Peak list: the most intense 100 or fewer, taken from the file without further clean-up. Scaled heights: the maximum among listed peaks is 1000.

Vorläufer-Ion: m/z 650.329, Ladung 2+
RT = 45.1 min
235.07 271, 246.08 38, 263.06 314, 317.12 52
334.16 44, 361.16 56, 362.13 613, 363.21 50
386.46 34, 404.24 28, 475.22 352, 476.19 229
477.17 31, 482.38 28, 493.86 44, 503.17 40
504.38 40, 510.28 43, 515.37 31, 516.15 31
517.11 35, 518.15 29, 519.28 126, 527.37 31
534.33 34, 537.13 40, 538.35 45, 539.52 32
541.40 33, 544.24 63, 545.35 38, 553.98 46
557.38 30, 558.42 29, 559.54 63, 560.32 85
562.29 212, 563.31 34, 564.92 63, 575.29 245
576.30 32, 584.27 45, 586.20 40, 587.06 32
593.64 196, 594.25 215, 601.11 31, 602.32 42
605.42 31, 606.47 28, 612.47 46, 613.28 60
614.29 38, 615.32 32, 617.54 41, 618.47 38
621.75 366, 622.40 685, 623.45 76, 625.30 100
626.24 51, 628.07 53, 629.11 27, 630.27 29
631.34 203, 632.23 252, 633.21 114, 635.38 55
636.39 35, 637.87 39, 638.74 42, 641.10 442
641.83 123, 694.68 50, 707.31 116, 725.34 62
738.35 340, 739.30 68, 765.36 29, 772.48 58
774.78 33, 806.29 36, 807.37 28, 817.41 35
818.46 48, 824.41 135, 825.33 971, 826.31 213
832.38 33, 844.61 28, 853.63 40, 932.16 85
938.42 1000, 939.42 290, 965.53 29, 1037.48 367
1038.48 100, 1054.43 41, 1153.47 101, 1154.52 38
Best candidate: DFVLSYVDDVK
Conf.: confident
Modified residues: none; Theoretical neutral mass: 1298.6394 Da; Intensity explained: 60%; Neutral mass: 1298.643 Da
Peak identities:
- y3, 361.16
- y4, 476.19
- y5, 575.29
- y6, 738.35
- y7, 825.33
- y8, 938.42
- y9, 1037.48
- y9^2, 519.28
- b2, 263.06
- b3, 362.13
- b4, 475.22
- b5, 562.29
- b6, 725.34
- b7, 824.41
- b8, 939.42
- b9, 1054.43
- b10, 1153.47
- b5-H2O, 544.24
- b6-H2O, 707.31
- b7-H2O, 806.29
- a2, 235.07
- a3, 334.16
- parent-H2O^2, 641.10
- b3 13C, 363.21
- y4 13C, 477.17
- b5 13C, 563.31
- y5 13C, 576.30
- y6 13C, 739.30
- y7 13C, 826.31
- y9 13C, 1038.48
- b10 13C, 1154.52

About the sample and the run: The sample: run type: standard; material: synthetic tryptic peptide pool. The mass spectrometer used was Orbitrap Fusion ETD, with CID as the fragmentation method. MS2 resolution: low (0.5 m/z tolerance). The sample consists of synthetic peptides.